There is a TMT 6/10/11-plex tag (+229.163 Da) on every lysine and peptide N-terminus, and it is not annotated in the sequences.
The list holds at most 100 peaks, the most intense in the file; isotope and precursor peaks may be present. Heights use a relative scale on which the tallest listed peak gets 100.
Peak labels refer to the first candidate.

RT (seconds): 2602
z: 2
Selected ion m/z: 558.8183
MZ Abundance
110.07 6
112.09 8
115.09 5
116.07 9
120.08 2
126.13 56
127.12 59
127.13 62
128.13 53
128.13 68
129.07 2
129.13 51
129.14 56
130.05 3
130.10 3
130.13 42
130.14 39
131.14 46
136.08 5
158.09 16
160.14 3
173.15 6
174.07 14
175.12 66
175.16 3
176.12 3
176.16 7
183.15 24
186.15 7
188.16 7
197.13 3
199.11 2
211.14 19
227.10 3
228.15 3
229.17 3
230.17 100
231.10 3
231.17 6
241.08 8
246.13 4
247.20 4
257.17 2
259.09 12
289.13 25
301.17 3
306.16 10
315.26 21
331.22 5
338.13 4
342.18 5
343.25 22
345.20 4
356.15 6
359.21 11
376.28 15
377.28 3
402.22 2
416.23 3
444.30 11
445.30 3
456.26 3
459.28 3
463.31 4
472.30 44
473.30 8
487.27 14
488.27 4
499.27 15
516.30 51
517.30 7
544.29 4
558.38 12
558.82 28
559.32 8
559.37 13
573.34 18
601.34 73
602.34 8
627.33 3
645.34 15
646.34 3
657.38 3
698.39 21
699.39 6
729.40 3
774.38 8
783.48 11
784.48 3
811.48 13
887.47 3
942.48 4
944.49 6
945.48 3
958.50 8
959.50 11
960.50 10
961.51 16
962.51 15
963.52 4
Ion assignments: 175.12 y1 +R | 306.16 y2 +M | 516.30 y4 +PI | 645.34 y5 +E | 774.38 y6 +E | 343.25 b1 +I | 472.30 b2 +E | 601.34 b3 +E | 698.39 b4 +P | 811.48 b5 +I | 158.09 y1-17 | 289.13 y2-17 | 402.22 y3-17 | 499.27 y4-17 | 627.33 y5-18 | 315.26 a1 | 444.30 a2 | 573.34 a3 | 783.48 a5 | 558.82 precursor^2 | 183.15 internal-PI-28 | 199.11 internal-EP-28 | 211.14 internal-PI | 227.10 internal-EP | 231.10 internal-EE-28 | 241.08 internal-EE-18 | 259.09 internal-EE | 338.13 internal-EEP-18 | 342.18 internal-PIM | 356.15 internal-EEP | 112.09 Imm-R-17 | 230.17 whole tag | 126.13 tag reporter | 127.12 tag reporter | 127.13 tag reporter | 128.13 tag reporter | 128.13 tag reporter | 129.13 tag reporter | 129.14 tag reporter | 130.13 tag reporter | 130.14 tag reporter | 131.14 tag reporter | 176.12 y1 iso1 | 231.17 whole tag iso1 | 473.30 b2 iso1 | 517.30 y4 iso1 | 559.32 precursor^2 iso1 | 602.34 b3 iso1 | 646.34 y5 iso1 | 699.39 b4 iso1 | 784.48 a5 iso1
Peptide candidates: {"IEEPIMR": "fairly confident"}
PTMs: only the fixed ones
Precursor error: +0.8 ppm
Matched intensity: 81%
Bond coverage: 6 of 6
Protein: Aspartyl aminopeptidase (KIW84_054054, A0A9D4WUR9)
Position in protein: 152-158
Neutral mass: 1115.622 Da
Order not shown by the fragments: none

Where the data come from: The biological material was derived from Lathyrus oleraceus subsp. oleraceus. The digestion used trypsin. The measurements used Q Exactive as the mass spectrometer and HCD for fragmentation.